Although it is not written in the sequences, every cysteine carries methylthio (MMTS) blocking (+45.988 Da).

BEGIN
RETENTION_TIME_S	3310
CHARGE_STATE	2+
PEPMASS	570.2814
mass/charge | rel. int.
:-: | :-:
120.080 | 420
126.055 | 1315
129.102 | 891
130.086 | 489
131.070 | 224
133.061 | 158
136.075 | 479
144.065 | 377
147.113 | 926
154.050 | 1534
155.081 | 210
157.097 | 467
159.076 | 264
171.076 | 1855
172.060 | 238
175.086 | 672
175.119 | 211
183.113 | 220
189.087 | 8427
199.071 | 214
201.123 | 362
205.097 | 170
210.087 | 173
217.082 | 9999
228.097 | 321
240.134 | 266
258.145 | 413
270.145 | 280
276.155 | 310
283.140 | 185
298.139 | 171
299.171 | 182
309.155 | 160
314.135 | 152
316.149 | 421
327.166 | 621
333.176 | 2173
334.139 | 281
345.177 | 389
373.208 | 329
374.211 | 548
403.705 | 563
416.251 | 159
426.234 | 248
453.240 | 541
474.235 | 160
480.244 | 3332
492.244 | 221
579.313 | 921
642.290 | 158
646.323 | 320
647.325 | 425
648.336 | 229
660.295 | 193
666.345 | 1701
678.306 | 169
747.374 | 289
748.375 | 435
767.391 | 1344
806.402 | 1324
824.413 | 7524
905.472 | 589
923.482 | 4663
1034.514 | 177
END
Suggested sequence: SEVGTSVFGEK
Chance of being right: 0.99
Mods: none
Matched intensity: 78%
Protein match: Nucleolar protein 56 (AXG93_2415s1090, A0A176VUP9)
Location: 433-443
Taxon: Marchantia polymorpha
Precursor neutral mass: 1138.548 Da
Residues the ladder does not order: S1-E2
Peak assignments:
m/z 147.113: y1+
m/z 276.155: y2+
m/z 333.176: y3+
m/z 480.244: y4+
m/z 579.313: y5+
m/z 666.345: y6+
m/z 767.391: y7+
m/z 824.413: y8+
m/z 923.482: y9+
m/z 217.082: b2+
m/z 316.149: b3+
m/z 129.102: y1-H2O+
m/z 130.086: y1-NH3+
m/z 258.145: y2-H2O+
m/z 648.336: y6-H2O+
m/z 806.402: y8-H2O+
m/z 403.705: y8-H2O++
m/z 905.472: y9-H2O+
m/z 453.240: y9-H2O++
m/z 1034.514: y10-H2O+
m/z 199.071: b2-H2O+
m/z 298.139: b3-H2O+
m/z 189.087: a2+
m/z 157.097: int VG
m/z 159.076: int GT
m/z 205.097: int FG
m/z 334.139: int FGE
m/z 345.177: int VGTS
m/z 120.080: F immonium

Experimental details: Sample species: Marchantia polymorpha. Proteins were cut into peptides with trypsin. The spectra come from Orbitrap Exploris 480, and fragmentation was by HCD.